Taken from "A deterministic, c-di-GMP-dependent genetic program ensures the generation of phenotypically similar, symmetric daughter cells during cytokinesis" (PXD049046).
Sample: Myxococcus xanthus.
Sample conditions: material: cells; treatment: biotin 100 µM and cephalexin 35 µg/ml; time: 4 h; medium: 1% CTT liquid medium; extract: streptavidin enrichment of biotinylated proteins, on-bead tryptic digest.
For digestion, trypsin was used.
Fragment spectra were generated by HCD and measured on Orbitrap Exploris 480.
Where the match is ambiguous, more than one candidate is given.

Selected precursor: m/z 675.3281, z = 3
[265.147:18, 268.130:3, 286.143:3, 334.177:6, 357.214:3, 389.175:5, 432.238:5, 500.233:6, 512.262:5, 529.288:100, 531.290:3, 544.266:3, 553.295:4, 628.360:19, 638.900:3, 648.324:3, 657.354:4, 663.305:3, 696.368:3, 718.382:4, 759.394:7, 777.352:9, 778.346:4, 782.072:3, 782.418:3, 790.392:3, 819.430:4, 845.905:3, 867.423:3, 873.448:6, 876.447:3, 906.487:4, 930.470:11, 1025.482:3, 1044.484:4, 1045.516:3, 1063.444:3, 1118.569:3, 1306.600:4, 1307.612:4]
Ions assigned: 265.147 y4^2, 334.177 b3, 432.238 y3, 500.233 internal-PTSVD, 512.262 y4-17, 529.288 y4, 628.360 y5, 718.382 b7, 759.394 y6, 845.905 y15^2, 873.448 y7, 930.470 y8, 1044.484 y9, 1306.600 y11, 1307.612 y11 iso1
Candidates, best first:
1) GIYPTSVDFNGNMVPAWR | 0.99
Calculated mass: 2022.9622 Da; Explained intensity: 70%; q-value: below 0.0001; Order not fixed by the main ion series: G1-Y3, P4-V7, D8-F9, A16-R18